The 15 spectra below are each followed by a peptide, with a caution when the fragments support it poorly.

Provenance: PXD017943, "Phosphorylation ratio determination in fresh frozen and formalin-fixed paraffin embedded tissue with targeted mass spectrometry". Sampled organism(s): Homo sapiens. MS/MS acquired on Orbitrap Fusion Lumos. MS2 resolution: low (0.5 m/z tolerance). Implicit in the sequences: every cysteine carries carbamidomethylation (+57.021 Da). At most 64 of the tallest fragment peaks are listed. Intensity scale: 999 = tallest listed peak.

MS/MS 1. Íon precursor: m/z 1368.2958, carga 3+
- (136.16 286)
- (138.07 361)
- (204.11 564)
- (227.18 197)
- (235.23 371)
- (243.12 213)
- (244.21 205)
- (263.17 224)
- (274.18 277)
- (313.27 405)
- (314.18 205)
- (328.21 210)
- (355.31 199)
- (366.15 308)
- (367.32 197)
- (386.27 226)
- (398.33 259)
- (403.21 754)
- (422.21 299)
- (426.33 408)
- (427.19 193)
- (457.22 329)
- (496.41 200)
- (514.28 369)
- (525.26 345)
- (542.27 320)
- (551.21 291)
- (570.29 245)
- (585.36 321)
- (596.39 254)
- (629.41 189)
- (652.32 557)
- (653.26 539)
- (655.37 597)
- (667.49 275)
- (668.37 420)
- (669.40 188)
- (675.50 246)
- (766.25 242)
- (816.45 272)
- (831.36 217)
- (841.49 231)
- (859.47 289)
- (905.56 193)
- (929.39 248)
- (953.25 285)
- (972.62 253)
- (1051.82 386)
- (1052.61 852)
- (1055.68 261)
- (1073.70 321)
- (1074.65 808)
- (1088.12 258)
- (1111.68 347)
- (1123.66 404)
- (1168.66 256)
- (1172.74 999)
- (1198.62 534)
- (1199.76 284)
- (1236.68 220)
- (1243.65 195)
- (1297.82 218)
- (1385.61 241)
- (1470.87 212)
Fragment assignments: none
Assignment: unassigned

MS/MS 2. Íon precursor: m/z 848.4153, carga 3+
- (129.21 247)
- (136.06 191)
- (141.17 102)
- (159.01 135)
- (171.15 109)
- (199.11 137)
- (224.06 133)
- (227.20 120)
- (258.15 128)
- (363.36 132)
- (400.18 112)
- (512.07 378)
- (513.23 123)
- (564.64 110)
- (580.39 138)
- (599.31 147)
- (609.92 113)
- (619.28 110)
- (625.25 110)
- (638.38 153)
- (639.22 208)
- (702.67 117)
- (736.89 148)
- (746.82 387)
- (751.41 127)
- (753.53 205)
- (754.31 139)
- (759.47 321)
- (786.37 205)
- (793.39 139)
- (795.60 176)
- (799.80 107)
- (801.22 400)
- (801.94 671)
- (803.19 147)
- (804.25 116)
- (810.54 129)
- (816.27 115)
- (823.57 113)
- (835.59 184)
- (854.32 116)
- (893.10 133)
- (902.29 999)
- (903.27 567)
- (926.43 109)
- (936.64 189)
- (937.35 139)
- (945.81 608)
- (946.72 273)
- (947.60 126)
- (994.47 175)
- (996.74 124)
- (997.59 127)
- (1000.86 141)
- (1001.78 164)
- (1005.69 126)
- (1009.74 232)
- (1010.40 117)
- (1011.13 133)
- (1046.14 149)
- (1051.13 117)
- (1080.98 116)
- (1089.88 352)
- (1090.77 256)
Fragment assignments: none
Assignment: unassigned

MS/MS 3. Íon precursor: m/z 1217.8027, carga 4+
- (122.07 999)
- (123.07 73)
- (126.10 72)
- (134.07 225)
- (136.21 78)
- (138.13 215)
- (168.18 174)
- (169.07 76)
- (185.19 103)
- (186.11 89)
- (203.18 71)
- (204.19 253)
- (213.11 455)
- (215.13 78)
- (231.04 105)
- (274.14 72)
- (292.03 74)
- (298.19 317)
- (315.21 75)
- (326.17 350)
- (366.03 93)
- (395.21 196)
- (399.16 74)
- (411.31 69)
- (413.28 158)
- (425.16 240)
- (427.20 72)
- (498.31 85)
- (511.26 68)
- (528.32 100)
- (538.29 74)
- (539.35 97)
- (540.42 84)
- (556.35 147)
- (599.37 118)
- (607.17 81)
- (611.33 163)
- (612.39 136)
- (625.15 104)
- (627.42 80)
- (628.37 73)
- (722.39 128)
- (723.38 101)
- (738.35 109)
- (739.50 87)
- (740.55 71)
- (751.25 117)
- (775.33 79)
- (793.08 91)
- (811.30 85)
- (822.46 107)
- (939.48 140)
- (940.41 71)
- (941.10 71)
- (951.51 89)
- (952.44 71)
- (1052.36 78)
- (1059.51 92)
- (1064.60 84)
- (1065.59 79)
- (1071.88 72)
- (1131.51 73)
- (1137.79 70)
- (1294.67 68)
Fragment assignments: none
Assignment: unassigned

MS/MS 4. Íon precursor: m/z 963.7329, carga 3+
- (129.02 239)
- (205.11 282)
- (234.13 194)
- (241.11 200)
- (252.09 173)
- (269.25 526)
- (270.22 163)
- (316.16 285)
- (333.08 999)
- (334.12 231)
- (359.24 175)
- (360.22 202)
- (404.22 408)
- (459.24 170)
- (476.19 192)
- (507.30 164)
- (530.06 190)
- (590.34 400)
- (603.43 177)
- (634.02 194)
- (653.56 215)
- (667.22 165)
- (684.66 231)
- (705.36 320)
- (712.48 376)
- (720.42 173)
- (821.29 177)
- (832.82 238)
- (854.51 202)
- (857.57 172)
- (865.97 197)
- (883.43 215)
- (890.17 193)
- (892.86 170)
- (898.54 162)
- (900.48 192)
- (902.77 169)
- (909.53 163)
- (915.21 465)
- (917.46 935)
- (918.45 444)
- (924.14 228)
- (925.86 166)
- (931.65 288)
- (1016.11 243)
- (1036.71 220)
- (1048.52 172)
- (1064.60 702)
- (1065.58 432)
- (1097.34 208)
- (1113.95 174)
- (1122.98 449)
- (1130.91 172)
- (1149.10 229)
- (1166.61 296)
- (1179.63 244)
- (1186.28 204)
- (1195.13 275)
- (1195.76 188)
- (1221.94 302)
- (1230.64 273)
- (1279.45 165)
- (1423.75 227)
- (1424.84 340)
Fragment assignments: 205.11 b2 | 234.13 y2 | 316.16 b3-NH3 | 333.08 b3 | 404.22 b4 | 459.24 y4-NH3 or y8^2+ | 476.19 y4 | 590.34 y5 | 705.36 y6 | 712.48 y12^2+ | 900.48 y8-NH3 | 917.46 y8 | 918.45 y8 iso1 | 924.14 y16^2+ | 1064.60 y9 or y18^2+ | 1179.63 y10 | 1279.45 y23^2+ or b24-H3PO4^2+ | 1423.75 y12
Assignment: M(ox)GQAGSTIS(ph)NSHAQPFDFPDDNQNSK
P(correct): 30%
Other contenders: M(ox)GQAGSTISNS(ph)HAQPFDFPDDNQNSK (confidence 25%); M(ox)GQAGS(ph)TISNSHAQPFDFPDDNQNSK (confidence 20%); M(ox)GQAGST(ph)ISNSHAQPFDFPDDNQNSK (confidence 20%)
Localization is not certain.
Organism: Homo sapiens

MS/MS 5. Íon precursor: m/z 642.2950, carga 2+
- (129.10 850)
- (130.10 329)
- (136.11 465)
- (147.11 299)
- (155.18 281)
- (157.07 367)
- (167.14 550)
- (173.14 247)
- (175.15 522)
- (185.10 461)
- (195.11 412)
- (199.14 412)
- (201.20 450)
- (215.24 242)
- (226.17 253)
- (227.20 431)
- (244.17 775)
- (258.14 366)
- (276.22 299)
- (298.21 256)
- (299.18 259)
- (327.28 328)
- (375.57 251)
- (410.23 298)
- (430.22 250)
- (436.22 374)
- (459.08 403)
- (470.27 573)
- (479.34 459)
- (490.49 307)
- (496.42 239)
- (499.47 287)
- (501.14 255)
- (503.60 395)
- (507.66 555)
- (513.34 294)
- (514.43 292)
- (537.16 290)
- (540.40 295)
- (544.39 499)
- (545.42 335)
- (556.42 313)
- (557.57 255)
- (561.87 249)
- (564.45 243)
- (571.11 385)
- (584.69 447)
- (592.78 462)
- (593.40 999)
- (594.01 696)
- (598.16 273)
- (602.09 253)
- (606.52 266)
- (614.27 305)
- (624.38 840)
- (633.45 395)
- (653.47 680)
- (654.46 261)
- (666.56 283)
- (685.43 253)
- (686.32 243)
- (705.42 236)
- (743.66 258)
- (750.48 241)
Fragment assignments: 129.10 a2 | 157.07 b2 | 175.15 y1 | 276.22 y2 | 299.18 a4 | 327.28 b4 | 479.34 y8^2+ | 507.66 y9^2+ | 537.16 y4 | 564.45 y10^2+ | 593.40 precursor-H3PO4^2+ | 633.45 precursor-H2O^2+ | 705.42 y6-H3PO4
Assignment: VGIGPGS(ph)VCTTR
P(correct): 90%
Other contenders: VGIGPGSVCT(ph)TR (confidence 5%)
Localization is not certain.
Elemental formula: C49H87N16O20PS
Error: +1.1 ppm
Organism: Homo sapiens

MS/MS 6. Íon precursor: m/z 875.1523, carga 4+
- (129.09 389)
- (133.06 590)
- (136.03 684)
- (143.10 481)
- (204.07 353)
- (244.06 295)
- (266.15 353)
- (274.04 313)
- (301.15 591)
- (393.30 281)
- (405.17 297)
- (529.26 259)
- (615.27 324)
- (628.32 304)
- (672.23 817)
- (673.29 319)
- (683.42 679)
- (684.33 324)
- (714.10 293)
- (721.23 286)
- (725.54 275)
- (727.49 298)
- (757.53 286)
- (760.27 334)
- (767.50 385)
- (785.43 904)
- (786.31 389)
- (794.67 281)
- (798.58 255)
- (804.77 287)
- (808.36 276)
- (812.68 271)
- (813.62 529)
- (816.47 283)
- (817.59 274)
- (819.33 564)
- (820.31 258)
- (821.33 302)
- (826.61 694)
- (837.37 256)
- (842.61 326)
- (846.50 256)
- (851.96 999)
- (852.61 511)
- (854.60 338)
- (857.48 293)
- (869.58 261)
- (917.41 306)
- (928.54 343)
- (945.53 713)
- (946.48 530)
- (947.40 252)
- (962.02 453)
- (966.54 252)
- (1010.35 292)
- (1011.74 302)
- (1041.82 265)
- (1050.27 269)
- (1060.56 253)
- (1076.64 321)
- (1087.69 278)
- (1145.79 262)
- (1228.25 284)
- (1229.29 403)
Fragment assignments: 129.09 y1-H2O | 136.03 immonium Y | 204.07 y2 | 266.15 b2 | 301.15 y3 | 393.30 b7^2+ | 615.27 y5 or b5 | 672.23 b6 | 673.29 b6 iso1 | 785.43 b7 | 786.31 b7 iso1 | 846.50 y8-H3PO4 | 851.96 y23^3+ | 857.48 y7 | 945.53 b8 or y18-H3PO4^2+ | 962.02 y26^3+ or b26^3+ | 1228.25 y23-H3PO4^2+
Assignment: HQSYVGLCPPLEETETSPTKSPDSLEFS(ph)PGK
P(correct): 35%
Other contenders: HQSYVGLCPPLEETETS(ph)PTKSPDSLEFSPGK (confidence 20%); HQSYVGLCPPLEETETSPTKS(ph)PDSLEFSPGK (confidence 20%); HQSYVGLCPPLEETET(ph)SPTKSPDSLEFSPGK (confidence 5%)
Localization is not certain.
Organism: Homo sapiens

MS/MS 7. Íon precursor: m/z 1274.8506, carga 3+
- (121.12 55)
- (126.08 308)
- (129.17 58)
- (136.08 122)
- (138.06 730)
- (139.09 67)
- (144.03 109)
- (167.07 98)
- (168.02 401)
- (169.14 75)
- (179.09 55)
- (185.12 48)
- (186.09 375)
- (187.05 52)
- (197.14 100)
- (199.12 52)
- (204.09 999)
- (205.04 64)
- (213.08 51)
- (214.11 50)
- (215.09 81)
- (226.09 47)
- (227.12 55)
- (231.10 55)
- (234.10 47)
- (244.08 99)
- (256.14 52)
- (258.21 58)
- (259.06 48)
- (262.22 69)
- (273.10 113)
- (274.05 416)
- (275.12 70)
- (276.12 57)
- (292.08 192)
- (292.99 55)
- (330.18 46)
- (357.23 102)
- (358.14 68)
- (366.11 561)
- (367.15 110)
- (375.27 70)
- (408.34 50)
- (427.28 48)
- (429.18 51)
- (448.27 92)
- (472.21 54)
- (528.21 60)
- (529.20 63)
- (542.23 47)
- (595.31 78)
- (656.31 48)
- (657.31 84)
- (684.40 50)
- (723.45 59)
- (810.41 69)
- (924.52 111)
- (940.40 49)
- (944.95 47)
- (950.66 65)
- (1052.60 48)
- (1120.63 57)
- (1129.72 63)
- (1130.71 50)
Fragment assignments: none
Assignment: unassigned

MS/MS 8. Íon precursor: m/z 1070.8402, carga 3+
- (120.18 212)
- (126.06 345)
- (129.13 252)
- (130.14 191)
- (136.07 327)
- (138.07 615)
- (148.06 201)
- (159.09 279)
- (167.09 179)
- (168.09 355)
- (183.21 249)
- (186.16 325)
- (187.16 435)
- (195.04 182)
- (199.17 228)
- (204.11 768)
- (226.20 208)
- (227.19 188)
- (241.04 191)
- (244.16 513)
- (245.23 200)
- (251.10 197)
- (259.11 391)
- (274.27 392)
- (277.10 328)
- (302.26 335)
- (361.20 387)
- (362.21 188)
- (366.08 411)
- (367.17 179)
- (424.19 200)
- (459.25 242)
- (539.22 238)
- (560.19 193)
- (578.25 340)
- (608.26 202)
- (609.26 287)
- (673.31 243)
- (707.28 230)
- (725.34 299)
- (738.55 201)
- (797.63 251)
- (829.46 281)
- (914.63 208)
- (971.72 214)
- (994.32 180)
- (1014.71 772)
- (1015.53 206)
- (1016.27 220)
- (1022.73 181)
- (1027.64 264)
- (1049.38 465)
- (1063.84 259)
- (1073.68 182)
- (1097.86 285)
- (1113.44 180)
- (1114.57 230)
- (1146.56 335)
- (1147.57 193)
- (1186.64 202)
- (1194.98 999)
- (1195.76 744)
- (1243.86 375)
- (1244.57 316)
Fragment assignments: none
Assignment: unknown

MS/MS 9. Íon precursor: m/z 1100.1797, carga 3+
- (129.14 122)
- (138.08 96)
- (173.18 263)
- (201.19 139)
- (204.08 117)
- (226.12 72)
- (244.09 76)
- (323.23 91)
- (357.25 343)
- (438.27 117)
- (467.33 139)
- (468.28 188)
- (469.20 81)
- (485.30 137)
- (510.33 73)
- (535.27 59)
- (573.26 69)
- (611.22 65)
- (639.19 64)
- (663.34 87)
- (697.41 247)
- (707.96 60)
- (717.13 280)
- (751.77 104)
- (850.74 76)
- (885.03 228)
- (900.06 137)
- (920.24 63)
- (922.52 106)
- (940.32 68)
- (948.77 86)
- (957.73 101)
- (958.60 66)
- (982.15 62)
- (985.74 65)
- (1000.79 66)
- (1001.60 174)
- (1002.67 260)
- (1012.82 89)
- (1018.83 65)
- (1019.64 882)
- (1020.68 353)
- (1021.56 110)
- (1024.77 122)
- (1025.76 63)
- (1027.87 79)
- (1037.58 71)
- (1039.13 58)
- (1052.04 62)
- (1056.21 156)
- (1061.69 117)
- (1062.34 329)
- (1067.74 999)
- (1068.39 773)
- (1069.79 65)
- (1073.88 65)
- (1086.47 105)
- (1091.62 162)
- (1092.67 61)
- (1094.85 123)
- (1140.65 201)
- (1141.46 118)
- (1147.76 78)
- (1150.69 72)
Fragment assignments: 129.14 y1-H2O | 173.18 a2 | 201.19 b2 | 357.25 y3 | 467.33 y4-H2O | 468.28 y4-NH3 | 469.20 y4-NH3 iso1 | 485.30 y4 | 510.33 y9^2+ | 573.26 b5 | 697.41 y6 | 717.13 y13^2+ | 885.03 b15-H3PO4^2+ | 900.06 y16-H3PO4^2+ | 922.52 y8 | 957.73 y17-H3PO4^2+ | 1001.60 y9-H2O | 1002.67 y9-NH3 | 1019.64 y9 | 1020.68 y9 iso1 | 1067.74 precursor-H3PO4^3+ | 1086.47 y19-H3PO4^2+ | 1091.62 b19-H3PO4^2+ | 1140.65 b19^2+ or b10-H2O | 1147.76 y10 | 1150.69 y20-H3PO4^2+
Assignment: SLENETLNKEEDCHS(ph)PTSKPPKPDQPLK
P(correct): 95%
Other contenders: -
Elemental formula: C136H221N38O53PS
Error: -1.6 ppm
Organism: Homo sapiens

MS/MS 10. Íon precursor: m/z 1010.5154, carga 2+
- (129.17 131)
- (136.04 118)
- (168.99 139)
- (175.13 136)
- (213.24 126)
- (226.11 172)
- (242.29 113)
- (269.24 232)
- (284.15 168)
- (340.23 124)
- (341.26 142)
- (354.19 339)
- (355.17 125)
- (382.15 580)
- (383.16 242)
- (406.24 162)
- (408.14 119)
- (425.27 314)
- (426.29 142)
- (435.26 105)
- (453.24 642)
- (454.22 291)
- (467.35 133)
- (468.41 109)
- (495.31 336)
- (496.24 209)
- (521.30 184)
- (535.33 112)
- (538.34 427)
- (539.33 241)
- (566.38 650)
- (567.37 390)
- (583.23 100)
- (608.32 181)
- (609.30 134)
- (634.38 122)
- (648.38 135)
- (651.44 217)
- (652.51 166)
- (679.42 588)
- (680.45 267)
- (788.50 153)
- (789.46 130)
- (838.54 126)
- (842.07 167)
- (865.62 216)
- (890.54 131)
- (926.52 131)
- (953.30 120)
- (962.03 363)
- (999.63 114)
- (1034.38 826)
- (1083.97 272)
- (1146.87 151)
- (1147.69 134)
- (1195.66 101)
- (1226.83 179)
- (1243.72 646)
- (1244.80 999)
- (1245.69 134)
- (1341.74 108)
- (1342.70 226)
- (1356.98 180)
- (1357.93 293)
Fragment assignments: 129.17 y1-H2O | 168.99 b2 | 226.11 b3 | 340.23 b5 | 406.24 y3 | 425.27 a6 | 435.26 b6-H2O | 453.24 b6 | 535.33 y4 | 538.34 a7 | 566.38 b7 | 648.38 y5 | 651.44 a8 | 679.42 b8 | 680.45 b8 iso1 | 788.50 y7-H3PO4 | 1243.72 y12-H3PO4 | 1244.80 y11 | 1245.69 y11 iso1 | 1341.74 y12
Assignment: APGGGLILPGSLTAS(ph)LECVK
P(correct): 80%
Other contenders: APGGGLILPGSLT(ph)ASLECVK (confidence 15%)
Localization is not certain.
Organism: Homo sapiens

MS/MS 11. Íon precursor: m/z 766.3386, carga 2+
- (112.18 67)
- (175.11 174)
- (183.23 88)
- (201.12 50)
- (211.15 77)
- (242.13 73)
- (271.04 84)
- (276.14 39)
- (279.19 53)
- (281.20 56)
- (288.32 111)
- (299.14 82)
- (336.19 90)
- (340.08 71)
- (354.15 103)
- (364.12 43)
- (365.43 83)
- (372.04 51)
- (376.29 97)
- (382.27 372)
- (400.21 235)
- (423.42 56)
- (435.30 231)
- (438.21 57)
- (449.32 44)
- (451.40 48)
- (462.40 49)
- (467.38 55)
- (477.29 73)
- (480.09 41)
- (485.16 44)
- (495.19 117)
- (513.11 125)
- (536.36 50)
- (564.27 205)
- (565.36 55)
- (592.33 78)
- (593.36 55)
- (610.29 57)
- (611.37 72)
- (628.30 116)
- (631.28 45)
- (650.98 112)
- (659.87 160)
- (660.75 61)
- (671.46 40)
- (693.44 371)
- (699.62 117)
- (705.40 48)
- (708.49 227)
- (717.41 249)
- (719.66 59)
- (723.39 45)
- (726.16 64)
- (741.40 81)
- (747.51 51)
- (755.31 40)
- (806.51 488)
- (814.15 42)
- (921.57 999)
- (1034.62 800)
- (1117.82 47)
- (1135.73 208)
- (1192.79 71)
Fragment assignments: 175.11 y1 | 201.12 a2 | 211.15 b2-H2O | 288.32 y2 | 400.21 y3-NH3 | 564.27 y4 | 565.36 y4 iso1 | 628.30 b6-H3PO4 | 659.87 y11-H3PO4^2+ | 693.44 y5 | 717.41 precursor-H3PO4^2+ | 741.40 b7-H3PO4 | 806.51 y6
Assignment: DLKDSS(ph)IEM(ox)ELR
P(correct): 60%
Other contenders: DLKDS(ph)SIEM(ox)ELR (confidence 40%)
Localization is not certain.
Organism: Homo sapiens

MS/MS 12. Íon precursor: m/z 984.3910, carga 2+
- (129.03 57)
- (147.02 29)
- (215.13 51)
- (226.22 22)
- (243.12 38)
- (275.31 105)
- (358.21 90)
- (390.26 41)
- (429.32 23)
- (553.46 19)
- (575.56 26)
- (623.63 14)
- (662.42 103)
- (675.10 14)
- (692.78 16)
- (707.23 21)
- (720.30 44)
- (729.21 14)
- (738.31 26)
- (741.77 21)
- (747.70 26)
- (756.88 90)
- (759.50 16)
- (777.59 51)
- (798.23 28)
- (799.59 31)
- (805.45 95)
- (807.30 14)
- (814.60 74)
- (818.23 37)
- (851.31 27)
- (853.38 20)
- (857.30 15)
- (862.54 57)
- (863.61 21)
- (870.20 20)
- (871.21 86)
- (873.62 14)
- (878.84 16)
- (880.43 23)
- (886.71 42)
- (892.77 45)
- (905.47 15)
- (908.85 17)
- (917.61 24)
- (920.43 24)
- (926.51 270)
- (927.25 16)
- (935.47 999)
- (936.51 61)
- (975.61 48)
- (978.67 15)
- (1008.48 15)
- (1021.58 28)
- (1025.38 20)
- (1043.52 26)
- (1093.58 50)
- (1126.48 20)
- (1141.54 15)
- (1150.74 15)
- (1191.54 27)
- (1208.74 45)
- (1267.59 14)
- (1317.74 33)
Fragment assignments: none
Assignment: unknown

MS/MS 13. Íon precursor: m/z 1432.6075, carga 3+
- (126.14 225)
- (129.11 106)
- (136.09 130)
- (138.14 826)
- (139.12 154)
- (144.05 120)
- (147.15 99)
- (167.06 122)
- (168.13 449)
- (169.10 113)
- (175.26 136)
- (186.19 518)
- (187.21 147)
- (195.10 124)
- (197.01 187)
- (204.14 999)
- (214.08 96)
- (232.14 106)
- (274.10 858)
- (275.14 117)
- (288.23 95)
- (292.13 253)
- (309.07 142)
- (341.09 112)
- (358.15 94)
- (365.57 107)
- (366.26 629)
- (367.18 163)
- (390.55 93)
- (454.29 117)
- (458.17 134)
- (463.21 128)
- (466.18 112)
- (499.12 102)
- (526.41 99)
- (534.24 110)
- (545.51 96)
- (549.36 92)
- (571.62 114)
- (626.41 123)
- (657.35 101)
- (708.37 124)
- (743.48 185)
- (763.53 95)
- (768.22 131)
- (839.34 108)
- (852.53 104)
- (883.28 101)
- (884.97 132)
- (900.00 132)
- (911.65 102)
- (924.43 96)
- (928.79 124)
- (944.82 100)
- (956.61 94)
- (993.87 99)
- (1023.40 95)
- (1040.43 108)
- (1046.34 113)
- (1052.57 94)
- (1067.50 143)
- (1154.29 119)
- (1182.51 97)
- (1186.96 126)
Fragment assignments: none
Assignment: no confident match

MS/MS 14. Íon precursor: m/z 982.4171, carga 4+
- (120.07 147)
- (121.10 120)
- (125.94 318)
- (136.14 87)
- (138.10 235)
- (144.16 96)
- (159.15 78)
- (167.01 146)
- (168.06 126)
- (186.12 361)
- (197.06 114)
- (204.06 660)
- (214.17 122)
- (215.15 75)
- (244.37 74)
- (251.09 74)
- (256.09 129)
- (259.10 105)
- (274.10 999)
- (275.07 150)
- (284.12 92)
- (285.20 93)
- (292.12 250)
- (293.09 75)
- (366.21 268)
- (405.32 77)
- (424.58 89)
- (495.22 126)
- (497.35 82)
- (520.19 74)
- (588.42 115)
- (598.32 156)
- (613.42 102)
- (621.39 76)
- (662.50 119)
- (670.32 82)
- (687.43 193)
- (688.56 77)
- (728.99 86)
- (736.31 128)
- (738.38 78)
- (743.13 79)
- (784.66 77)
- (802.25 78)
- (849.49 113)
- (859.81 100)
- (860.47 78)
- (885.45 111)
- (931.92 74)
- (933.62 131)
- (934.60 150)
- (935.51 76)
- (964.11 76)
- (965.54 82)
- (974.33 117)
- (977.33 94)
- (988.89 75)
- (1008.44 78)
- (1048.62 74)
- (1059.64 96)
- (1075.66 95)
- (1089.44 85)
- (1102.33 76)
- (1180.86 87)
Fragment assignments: none
Assignment: unassigned

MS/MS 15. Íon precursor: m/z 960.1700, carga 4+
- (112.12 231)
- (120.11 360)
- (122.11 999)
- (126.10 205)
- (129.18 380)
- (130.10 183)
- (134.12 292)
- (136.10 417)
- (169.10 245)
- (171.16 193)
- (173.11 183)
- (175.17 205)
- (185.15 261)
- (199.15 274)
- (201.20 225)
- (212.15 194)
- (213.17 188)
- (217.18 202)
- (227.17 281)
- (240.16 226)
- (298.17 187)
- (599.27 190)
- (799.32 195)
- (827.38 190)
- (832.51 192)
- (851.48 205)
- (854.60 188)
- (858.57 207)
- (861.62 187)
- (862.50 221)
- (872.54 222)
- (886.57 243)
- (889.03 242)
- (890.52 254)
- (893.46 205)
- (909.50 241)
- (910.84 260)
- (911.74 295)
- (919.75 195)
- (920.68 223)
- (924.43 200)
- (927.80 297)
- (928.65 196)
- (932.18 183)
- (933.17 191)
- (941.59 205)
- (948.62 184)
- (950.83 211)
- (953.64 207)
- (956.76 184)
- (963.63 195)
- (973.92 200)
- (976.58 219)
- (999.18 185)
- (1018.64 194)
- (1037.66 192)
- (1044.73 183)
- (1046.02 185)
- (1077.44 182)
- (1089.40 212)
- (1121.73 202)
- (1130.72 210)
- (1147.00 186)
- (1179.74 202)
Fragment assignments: none
Assignment: not identified